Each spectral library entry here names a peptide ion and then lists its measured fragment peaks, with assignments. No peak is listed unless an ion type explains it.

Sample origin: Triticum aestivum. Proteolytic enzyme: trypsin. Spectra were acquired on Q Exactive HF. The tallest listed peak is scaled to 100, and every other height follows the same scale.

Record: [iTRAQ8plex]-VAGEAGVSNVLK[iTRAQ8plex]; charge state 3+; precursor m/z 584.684
323.721 15 y3-NH3^2
404.276 35 b1
451.312 100 y1
475.313 15 b2
564.397 69 y2
661.376 41 b4
663.463 10 y3
732.413 24 b5
789.435 84 b6
888.491 16 b7
957.524 13 b8-H2O
975.530 11 b8
1089.580 19 b9
Chance of being right: 99%

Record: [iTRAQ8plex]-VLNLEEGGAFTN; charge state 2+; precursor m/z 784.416
102.055 12 imm(E)
133.060 75 y1
169.061 7 int EG-H2O
187.071 8 int EG
216.097 17 y2-H2O
217.081 39 y2-NH3
221.128 25 int FT-CO
228.134 11 int LN
234.108 81 y2
244.092 20 int EGG
249.123 43 int FT
259.092 12 int EE
363.165 22 y3-H2O
376.283 16 a1
381.176 9 y3
404.277 100 b1
489.369 8 a2
517.360 47 b2
548.245 7 y6-H2O
603.408 7 a3
631.404 85 b3
716.491 11 a4
744.487 58 b4
873.531 59 b5
974.574 7 a6
1002.565 23 b6
1059.591 13 b7
1116.613 71 b8
1159.654 18 a9
1187.652 62 b9
1334.717 10 b10
Chance of being right: 99%

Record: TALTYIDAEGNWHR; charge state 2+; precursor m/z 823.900
110.071 23 imm(H)
136.075 36 imm(Y)
145.096 50 a2
158.092 10 y1-NH3
173.092 94 b2
175.118 52 y1
197.128 16 int LT-H2O
215.138 17 int LT
237.123 31 int TY-CO
265.116 14 int TY
268.165 28 b3-H2O
286.175 28 b3
369.213 19 b4-H2O
387.223 21 b4
532.274 11 b5-H2O
669.319 50 y5
798.360 16 y6
869.399 94 y7
967.393 15 y8-NH3
984.423 100 y8
1097.510 63 y9
1260.562 44 y10
1361.623 25 y11
Chance of being right: 99%